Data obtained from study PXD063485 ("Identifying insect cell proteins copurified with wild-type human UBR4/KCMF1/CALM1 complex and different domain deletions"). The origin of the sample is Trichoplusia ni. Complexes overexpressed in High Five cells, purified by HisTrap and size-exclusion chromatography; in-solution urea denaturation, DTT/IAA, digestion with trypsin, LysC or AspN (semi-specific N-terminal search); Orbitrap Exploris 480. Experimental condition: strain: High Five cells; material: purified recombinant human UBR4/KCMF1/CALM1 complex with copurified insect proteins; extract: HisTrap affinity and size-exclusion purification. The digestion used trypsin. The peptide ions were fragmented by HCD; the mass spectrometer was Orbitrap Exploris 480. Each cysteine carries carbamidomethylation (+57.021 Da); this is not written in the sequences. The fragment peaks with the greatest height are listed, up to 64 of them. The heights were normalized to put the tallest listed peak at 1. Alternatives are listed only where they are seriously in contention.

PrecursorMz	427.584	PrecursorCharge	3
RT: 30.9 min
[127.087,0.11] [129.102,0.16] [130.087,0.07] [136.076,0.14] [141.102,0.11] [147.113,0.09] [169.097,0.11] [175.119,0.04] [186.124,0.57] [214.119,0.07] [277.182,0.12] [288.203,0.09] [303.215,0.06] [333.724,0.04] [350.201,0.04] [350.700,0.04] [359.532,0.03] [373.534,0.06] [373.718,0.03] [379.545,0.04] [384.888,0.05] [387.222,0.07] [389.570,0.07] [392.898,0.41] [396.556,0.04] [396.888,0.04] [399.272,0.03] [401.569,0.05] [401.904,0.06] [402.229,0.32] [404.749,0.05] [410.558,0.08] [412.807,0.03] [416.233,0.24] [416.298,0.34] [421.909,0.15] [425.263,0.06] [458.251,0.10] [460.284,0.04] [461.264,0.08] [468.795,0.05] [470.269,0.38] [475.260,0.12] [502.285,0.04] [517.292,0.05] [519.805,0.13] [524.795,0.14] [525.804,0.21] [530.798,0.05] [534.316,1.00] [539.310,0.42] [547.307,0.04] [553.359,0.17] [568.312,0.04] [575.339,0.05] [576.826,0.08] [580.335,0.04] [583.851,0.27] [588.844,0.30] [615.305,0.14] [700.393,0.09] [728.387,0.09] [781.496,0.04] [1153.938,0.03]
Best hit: NVMRNLHIRK [0.99]
Modifications: none | Chemical formula: C54H97N21O13S | Calculated mass: 1279.7295 Da | Bond coverage: 8 of 9 | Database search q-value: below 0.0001 | Precursor neutral mass: 1279.730 Da
Ions assigned:
| m/z | ion |
|---|---|
| 129.10 | y1-18 |
| 130.09 | y1-17 |
| 147.11 | y1 |
| 186.12 | a2 |
| 214.12 | b2 |
| 277.18 | y4^2 |
| 303.22 | y2 |
| 333.72 | y5^2 |
| 389.57 | y9^3 |
| 399.27 | y3-17 |
| 416.30 | y3 |
| 421.91 | parent-17^3 |
| 460.28 | y7-17^2 |
| 468.80 | y7^2 |
| 525.80 | y8-17^2 |
| 534.32 | y8^2 |
| 553.36 | y4 |
| 575.34 | y9-17^2 |
| 583.85 | y9^2 |
| 615.31 | b5 |
| 700.39 | a6 |
| 728.39 | b6 |